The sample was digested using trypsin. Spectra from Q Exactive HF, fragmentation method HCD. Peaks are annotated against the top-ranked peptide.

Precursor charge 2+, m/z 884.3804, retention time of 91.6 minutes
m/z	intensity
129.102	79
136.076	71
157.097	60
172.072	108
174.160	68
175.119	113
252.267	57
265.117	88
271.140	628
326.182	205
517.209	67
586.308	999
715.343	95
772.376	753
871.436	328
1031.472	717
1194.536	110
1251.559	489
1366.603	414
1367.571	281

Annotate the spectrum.
ion	m/z
a2	129.102
imm. Y	136.076
b2	157.097
internal GN	172.072
y1	175.119
b3	271.140
b5	517.209
y5	586.308
y6	715.343
y7	772.376
y8	871.436
y9	1031.472
y10	1194.536
y11	1251.559

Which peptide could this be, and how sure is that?
VGNMDGYC(cam)VGEPWGAR
Probability correct: 0.99

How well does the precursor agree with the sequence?
Against the calculated m/z of 884.3825, the error is -2.4 ppm.